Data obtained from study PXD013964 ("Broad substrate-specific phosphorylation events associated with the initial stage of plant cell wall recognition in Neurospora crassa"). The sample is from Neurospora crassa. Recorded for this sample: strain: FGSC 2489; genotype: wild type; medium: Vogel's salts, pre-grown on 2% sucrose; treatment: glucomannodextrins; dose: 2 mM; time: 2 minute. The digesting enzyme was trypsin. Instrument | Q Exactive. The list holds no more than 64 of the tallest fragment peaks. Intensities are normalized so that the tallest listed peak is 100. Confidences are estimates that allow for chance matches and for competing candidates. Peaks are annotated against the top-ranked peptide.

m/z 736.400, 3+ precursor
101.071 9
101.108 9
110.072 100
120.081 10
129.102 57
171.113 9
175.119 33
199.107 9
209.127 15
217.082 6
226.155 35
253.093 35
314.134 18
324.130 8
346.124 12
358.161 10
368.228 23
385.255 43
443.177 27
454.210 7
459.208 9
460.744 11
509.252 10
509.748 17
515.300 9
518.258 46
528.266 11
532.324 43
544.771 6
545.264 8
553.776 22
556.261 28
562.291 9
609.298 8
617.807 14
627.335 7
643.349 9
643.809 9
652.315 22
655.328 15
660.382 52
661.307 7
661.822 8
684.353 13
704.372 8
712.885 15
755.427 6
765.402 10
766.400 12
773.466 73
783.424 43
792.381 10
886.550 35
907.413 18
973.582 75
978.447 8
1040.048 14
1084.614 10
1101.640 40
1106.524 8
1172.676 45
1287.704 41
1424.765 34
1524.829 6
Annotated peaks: Imm-Q at 101.071 | a1 at 101.108 | Imm-H at 110.072 | Imm-F at 120.081 | internal PT-CO at 171.113 | y1 at 175.119 | internal PT at 199.107 | b2-NH3 at 209.127 | internal TD at 217.082 | b2 at 226.155 | internal HD at 253.093 | internal PTD at 314.134 | internal HDA at 324.130 | internal TDE at 346.124 | internal DEL at 358.161 | y3-NH3 at 368.228 | y3 at 385.255 | internal PTDE at 443.177 | internal TDEL at 459.208 | b8^2 at 460.744 | b9-H2O^2 at 509.252 | b9-NH3^2 at 509.748 | y4-NH3 at 515.300 | b9^2 at 518.258 | y4 at 532.324 | b10-H2O^2 at 544.771 | b10-NH3^2 at 545.264 | b10^2 at 553.776 | internal PTDEL at 556.261 | b11-NH3^2 at 609.298 | b11^2 at 617.807 | y5-NH3 at 643.349 | b12-H2O^2 at 652.315 | internal PTDELV at 655.328 | y5 at 660.382 | b6 at 684.353 | y12-NH3^2 at 704.372 | y12^2 at 712.885 | a7 at 755.427 | b7-NH3 at 766.400 | y6 at 773.466 | b7 at 783.424 | y7 at 886.550 | y8 at 973.582 | y18^2 at 1040.048 | y9-NH3 at 1084.614 | y9 at 1101.640 | y10 at 1172.676 | y11 at 1287.704 | y12 at 1424.765
Likeliest peptide: KPTDELVHDAQSLLQFPIR
Probability correct: 0.99
Other candidates: -
Share of listed intensity explained: 87% | Bonds covered: 14 of 18 | Protein: CAP20-virulence factor (NCU03370, V5IN93) | Position in protein: 104-122 | Taxon: Neurospora crassa | Measured neutral mass: 2206.178 Da | Stretches of unproven order: T3-L6, P17-I18